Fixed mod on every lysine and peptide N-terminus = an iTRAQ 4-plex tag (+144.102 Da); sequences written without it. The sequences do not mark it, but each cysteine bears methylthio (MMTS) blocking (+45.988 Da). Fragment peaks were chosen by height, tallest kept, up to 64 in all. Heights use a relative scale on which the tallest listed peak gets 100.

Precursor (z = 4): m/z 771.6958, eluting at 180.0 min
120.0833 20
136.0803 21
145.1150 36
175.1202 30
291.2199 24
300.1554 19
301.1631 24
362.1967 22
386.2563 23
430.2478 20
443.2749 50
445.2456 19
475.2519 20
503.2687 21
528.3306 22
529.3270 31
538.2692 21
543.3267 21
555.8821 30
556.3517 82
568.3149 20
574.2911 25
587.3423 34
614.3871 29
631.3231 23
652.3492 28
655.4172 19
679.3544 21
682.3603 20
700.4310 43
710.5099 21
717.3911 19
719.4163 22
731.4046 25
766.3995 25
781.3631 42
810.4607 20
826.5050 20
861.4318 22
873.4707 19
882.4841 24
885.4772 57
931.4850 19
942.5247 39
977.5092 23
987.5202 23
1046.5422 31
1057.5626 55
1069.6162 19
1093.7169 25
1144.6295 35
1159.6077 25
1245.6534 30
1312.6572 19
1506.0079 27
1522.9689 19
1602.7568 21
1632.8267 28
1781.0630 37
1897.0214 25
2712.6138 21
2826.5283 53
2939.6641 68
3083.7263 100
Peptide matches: {"LNALYREALDEEALLDALRPLLKR": "90%"}
Precursor mass error: -6.7 ppm
Protein match: Sulfite reductase [NADPH] hemoprotein beta-component (cysI, B5EQW2)
Location: 507-530
Species: Acidithiobacillus ferrooxidans
Residues whose order the peaks leave open: N2-A3, R6-D10, L15-D16, A17-K23
What each peak is: 175.1202 y1; 555.8821 y8^2+; 1522.9689 y12; 826.5050 y13^2+; 1781.0630 y14; 2826.5283 y23; 443.2749 b3; 556.3517 b4; 719.4163 b5; 652.3492 b10^2+; 1632.8267 b13; 873.4707 b14^2+; 987.5202 b16^2+; 1093.7169 y8-NH3; 300.1554 internal ALD

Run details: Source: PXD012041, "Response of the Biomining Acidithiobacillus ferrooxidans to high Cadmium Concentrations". This sample is of Acidithiobacillus ferrooxidans ATCC 53993 origin. Sample details: strain: ATCC 53993; material: cells; itraq mix: control (114), adapted to 100 mM CdSO4 (115), 60 min shock in 75 mM CdSO4 (116). The sample was digested using trypsin. Acquisition instrument: TripleTOF 5600.